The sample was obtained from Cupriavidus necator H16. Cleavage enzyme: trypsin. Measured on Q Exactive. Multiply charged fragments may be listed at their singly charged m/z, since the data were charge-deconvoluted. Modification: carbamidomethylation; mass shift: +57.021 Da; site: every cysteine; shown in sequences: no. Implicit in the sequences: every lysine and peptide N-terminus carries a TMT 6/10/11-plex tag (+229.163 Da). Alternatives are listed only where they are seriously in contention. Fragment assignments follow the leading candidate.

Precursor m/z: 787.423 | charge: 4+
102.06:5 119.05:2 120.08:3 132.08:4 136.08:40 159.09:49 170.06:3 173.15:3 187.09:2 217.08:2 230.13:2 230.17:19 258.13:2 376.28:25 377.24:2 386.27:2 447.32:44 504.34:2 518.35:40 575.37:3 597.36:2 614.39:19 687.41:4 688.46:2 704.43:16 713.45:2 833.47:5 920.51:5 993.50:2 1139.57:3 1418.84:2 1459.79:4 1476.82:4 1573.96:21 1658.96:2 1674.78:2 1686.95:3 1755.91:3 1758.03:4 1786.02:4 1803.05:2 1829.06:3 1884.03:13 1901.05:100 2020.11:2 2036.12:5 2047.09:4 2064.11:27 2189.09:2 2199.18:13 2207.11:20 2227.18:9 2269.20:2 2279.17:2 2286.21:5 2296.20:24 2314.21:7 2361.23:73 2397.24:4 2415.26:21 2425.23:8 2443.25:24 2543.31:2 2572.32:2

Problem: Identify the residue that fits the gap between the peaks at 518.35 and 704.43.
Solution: Observed difference: 186.08. Matching residue: tryptophan (W). Residue mass: 186.08.

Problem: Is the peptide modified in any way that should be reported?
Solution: No, nothing to report.

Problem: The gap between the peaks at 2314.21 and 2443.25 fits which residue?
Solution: Measured gap 129.04 versus residue mass 129.04: a match to glutamate (E).

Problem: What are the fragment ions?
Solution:
376.28 → y1+
447.32 → y2+
518.35 → y3+
704.43 → y4+
833.47 → y5+
920.51 → y6+
386.27 → b1+
614.39 → b3+
713.45 → b4+
1476.82 → b10+
1686.95 → b12+
1786.02 → b13+
1901.05 → b14+
2064.11 → b15+
2227.18 → b16+
2314.21 → b17+
2443.25 → b18+
687.41 → y4-NH3+
597.36 → b3-NH3+
1459.79 → b10-NH3+
1884.03 → b14-NH3+
2047.09 → b15-NH3+
2296.20 → b17-H2O+
2425.23 → b18-H2O+
1658.96 → a12+
1758.03 → a13+
2036.12 → a15+
2199.18 → a16+
2286.21 → a17+
2415.26 → a18+
217.08 → int(SE)
230.13 → int(WA-CO)
258.13 → int(WA)
102.06 → imm E
136.08 → imm Y
159.09 → imm W
230.17 → whole tag

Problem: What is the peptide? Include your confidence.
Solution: RLDVYSQQTRPLVDYYSEWAAK - very high, 99%

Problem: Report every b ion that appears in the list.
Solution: b1, b3, b4, b10, b12, b13, b14, b15, b16, b17 and b18.

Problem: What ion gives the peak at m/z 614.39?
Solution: What appears at m/z 614.39 is b3+, namely the first 3 residues (RLD), charge 1+.

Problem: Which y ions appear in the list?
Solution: y1, y2, y3, y4, y5 and y6.